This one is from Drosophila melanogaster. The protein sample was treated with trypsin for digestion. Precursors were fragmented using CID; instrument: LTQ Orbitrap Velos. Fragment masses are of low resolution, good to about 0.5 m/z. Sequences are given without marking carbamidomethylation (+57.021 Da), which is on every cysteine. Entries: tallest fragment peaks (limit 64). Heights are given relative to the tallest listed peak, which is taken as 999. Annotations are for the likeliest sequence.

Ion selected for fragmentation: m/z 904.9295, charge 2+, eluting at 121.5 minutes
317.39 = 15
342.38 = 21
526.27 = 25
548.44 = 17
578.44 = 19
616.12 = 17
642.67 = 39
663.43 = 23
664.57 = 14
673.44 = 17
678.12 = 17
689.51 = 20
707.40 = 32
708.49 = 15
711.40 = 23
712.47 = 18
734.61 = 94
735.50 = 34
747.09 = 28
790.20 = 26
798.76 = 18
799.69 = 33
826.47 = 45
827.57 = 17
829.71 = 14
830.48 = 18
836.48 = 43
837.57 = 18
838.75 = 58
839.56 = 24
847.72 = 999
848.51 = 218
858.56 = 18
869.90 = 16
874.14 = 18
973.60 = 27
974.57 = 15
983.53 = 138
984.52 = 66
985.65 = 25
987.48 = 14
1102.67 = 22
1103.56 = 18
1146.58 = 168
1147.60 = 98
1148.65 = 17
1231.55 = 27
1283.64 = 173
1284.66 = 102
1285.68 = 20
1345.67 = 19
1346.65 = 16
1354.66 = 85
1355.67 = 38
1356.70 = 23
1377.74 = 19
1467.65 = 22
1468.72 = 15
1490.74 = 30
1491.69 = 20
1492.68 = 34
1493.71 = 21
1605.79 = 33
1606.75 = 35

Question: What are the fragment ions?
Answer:
526.27 → b5
663.43 → b6
707.40 → y6
708.49 → y6 isotope
734.61 → y12++
826.47 → b7
827.57 → b7 isotope
836.48 → y7
837.57 → y7 isotope
847.72 → y14++
973.60 → b8
974.57 → b8 isotope
983.53 → y8
984.52 → y8 isotope
1102.67 → b9
1103.56 → b9 isotope
1146.58 → y9
1147.60 → y9 isotope
1231.55 → b10
1283.64 → y10
1284.66 → y10 isotope
1354.66 → y11
1355.67 → y11 isotope
1467.65 → y12
1468.72 → y12 isotope
1492.68 → b12
1493.71 → b12 isotope
1605.79 → b13
1606.75 → b13 isotope

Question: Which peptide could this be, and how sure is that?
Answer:
#1 DPELAHYFEENFLGK | very strong